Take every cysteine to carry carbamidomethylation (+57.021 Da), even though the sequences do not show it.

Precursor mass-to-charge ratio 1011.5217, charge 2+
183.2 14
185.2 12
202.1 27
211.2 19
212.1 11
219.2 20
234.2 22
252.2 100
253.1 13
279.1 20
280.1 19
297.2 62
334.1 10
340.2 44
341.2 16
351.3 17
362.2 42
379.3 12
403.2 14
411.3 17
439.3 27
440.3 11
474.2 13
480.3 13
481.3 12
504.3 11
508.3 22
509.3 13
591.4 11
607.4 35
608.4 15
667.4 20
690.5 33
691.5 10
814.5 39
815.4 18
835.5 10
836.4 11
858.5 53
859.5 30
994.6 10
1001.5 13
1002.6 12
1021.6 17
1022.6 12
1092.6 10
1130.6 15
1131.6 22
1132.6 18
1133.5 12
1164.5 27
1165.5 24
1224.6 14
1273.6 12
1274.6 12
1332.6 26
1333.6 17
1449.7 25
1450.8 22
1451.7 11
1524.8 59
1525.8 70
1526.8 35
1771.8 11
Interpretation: SNCK[+8.0142]PSTFAYPAPLEVPK[+8.0142]
Confidence in the match: 99%
Modified residues: a heavy SILAC label on K4 and a heavy SILAC label on K18
Explained intensity: 49%
Organism: Homo sapiens
Precursor neutral mass: 2021.029 Da
Stretches of unproven order: S1-N2, P5-F8, P11-A12, P13-L14, P17-K18
What each peak is:
y2: 252.2
y3: 351.3
y4: 480.3
y6: 690.5
y8: 858.5
y9: 1021.6
y10: 1092.6
y14: 1524.8
b2: 202.1
b3: 362.2
b9: 1001.5
b10: 1164.5
b12: 1332.6
b15²⁺: 836.4
y2-H2O: 234.2
b2-NH3: 185.2
b14-NH3: 1525.8
a3: 334.1
y6 iso1: 691.5
y8 iso1: 859.5
y9 iso1: 1022.6
b10 iso1: 1165.5
b12 iso1: 1333.6
b14-NH3 iso1: 1526.8

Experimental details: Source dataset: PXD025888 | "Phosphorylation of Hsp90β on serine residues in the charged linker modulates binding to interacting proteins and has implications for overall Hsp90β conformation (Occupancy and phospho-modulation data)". Sample source (organism): Homo sapiens. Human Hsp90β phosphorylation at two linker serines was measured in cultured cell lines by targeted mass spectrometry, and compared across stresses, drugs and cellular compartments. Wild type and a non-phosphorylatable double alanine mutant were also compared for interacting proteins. The mass spectrometer used for acquisition was Orbitrap Fusion. Low-resolution MS/MS; allow 0.5 m/z on fragment masses.